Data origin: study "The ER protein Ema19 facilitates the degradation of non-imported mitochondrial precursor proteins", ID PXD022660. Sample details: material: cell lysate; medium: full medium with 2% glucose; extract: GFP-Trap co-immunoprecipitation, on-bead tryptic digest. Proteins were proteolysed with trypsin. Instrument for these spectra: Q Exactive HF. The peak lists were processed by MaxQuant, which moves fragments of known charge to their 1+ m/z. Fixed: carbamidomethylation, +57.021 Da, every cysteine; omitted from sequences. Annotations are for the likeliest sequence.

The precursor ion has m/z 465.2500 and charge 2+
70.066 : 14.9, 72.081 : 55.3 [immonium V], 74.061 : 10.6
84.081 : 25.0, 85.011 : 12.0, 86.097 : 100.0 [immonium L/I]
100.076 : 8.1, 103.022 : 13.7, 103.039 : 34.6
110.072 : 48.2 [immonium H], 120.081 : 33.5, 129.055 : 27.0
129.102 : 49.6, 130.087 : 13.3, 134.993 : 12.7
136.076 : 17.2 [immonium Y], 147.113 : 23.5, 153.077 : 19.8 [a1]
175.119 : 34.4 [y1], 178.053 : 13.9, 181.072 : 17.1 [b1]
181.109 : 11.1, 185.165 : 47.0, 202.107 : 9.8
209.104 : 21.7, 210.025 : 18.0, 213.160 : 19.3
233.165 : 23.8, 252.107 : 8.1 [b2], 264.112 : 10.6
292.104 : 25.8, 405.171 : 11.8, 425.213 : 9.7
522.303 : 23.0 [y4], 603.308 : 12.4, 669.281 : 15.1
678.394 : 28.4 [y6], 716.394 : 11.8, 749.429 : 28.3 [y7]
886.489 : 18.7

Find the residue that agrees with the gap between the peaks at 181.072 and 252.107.
The spacing comes out at 71.035. That corresponds to alanine (A), residue mass 71.037.

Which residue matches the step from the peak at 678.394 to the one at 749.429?
Gap 71.035: alanine (A), residue mass 71.037.

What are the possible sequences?
(carb)-HAGVYIAR
Match confidence: 0.85

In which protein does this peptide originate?
rRNA 2'-O-methyltransferase fibrillarin (NOP1, P15646, Saccharomyces cerevisiae), residues 93 to 100.

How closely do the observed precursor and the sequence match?
The expected m/z is 465.2512, making the error -2.6 ppm.